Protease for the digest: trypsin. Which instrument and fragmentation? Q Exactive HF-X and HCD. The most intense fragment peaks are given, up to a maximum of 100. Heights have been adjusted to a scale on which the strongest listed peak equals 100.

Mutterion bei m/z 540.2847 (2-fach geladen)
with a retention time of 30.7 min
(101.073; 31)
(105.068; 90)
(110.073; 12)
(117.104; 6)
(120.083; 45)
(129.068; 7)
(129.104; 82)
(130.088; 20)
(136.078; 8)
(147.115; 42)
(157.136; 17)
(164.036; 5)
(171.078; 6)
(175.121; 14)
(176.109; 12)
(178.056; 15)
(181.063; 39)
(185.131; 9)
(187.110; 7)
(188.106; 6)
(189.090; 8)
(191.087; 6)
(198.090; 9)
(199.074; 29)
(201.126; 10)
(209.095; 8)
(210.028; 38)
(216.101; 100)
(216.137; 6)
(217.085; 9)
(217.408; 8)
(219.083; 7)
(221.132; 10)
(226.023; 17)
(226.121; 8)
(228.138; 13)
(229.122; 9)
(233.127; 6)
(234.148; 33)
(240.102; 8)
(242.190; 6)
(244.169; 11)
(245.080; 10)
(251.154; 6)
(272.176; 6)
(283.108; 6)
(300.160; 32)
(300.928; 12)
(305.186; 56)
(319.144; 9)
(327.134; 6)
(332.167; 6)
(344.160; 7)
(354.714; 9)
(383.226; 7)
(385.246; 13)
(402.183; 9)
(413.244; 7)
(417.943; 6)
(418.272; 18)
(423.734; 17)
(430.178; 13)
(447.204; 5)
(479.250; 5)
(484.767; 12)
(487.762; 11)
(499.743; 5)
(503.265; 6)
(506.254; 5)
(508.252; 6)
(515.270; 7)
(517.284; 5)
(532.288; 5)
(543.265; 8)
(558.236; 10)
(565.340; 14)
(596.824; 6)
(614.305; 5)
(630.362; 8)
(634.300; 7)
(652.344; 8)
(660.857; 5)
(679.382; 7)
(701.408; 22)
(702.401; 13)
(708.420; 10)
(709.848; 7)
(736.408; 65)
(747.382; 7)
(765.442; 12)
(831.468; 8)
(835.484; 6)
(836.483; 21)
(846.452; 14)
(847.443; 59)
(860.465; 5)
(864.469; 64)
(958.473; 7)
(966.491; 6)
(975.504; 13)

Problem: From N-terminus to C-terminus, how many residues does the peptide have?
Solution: A total of 10 residues.

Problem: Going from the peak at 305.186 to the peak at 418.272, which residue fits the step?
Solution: With a residue mass of 113.084, leucine or isoleucine (L/I) matches the gap of 113.086.

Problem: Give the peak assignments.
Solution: 147.115 (y1 +K), 234.148 (y2 +S), 305.186 (y3 +A), 418.272 (y4 +I), 565.340 (y5 +F), 679.382 (y6 +N), 736.408 (y7 +G), 864.469 (y8 +Q), 216.101 (b2 +SQ), 344.160 (b3 +Q), 129.104 (y1-H2O), 130.088 (y1-NH3), 216.137 (y2-H2O), 846.452 (y8-H2O), 847.443 (y8-NH3), 423.734 (y8-H2O++), 975.504 (y9-NH3), 487.762 (y9-H2O++), 198.090 (b2-H2O), 199.074 (b2-NH3), 327.134 (b3-NH3), 188.106 (a2), 157.136 (internal IA-CO), 185.131 (internal IA), 319.144 (internal GNF), 447.204 (internal QGNF), 101.073 (imm. Q), 120.083 (imm. F)

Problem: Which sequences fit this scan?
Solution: SQQGNFIASK
Chance of being right: 0.99